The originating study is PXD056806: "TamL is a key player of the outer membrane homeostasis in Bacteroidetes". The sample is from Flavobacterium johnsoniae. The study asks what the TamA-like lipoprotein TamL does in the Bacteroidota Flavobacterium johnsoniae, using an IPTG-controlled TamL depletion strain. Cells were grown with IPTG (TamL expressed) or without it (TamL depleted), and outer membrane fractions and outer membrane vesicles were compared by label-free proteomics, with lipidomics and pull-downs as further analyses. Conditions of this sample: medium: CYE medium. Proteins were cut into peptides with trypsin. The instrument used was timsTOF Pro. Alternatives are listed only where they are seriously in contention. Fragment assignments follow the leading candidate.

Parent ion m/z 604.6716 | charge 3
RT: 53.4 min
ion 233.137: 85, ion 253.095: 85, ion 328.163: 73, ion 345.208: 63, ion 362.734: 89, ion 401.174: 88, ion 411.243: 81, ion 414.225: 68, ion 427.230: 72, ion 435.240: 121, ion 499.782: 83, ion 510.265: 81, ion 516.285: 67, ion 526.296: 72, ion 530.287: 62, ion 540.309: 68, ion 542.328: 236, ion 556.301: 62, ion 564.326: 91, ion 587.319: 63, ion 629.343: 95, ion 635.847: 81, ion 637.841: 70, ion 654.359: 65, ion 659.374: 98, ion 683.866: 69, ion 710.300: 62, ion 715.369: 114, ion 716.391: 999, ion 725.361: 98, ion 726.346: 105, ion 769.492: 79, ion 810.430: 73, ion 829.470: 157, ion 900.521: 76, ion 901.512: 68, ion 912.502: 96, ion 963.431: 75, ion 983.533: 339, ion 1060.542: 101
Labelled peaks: 345.208 [y3 +TPK], 659.374 [y7], 716.391 [y8 +G], 829.470 [y9 +L], 900.521 [y10 +A], 1060.542 [y11 +C(cam)], 587.319 [y12++ +I], 635.847 [y13++ +P], 542.328 [b5], 912.502 [b8 +PIC(cam)], 983.533 [b9 +A], 540.309 [b10-NH3++]
Peptide call: VKTNVPIC(cam)ALGGSVATPK
Confidence in the match: high
Other contenders: none found
Formula: C79H138N22O24S
Calculated mass: 1810.9975 Da
Error: -2.5 ppm
Bonds covered: 8 of 17
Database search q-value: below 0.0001
Protein's organism: Flavobacterium johnsoniae
Precursor neutral mass: 1810.993 Da
Stretches of unproven order: V1-V5, G12-A15, T16-K18